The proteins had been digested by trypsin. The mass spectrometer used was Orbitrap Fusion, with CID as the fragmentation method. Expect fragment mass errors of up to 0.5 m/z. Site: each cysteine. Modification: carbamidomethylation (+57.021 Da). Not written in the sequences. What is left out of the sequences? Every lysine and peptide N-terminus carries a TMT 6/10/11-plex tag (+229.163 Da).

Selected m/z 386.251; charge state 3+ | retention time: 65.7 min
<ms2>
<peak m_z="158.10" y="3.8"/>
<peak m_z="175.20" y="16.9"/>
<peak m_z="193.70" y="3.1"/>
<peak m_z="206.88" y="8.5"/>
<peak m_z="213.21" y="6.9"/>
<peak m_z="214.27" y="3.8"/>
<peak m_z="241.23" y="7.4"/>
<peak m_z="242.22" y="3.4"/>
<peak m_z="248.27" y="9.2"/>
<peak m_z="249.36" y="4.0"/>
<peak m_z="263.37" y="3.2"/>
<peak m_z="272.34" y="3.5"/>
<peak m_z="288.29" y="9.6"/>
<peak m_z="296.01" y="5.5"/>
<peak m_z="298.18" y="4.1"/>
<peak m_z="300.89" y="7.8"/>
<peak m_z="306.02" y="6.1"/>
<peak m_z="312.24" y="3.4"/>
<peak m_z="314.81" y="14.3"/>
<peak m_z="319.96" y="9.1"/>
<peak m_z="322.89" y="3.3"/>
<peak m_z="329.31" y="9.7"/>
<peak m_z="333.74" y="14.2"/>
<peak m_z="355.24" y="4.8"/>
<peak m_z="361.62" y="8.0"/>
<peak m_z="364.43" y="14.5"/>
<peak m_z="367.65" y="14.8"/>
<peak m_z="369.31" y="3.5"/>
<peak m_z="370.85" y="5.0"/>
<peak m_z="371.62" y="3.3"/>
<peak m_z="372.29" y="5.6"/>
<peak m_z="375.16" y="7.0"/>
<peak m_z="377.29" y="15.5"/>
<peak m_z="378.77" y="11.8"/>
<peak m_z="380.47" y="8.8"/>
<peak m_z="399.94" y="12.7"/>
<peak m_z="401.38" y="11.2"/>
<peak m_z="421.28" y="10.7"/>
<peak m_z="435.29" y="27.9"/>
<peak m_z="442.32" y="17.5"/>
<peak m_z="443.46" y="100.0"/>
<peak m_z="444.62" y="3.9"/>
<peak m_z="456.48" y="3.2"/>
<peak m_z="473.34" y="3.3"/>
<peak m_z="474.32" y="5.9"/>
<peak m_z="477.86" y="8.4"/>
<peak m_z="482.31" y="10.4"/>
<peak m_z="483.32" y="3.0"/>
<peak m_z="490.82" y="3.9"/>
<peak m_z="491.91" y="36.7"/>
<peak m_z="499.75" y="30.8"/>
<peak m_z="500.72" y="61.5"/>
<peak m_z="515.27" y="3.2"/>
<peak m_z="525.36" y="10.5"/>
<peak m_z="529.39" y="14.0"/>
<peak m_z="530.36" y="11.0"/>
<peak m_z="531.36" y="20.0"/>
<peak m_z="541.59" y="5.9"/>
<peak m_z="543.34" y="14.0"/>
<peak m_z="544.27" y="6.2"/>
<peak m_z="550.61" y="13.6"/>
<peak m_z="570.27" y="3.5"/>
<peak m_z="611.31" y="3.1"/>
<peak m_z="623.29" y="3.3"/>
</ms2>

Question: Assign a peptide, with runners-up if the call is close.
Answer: RIEQLLR - probable; or RLEQLIR - unlikely

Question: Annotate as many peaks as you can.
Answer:
175.20 → y1
288.29 → y2
314.81 → b3^2
378.77 → b4^2
380.47 → parent-H2O^3
401.38 → y3
435.29 → b5^2
491.91 → b6^2
529.39 → y4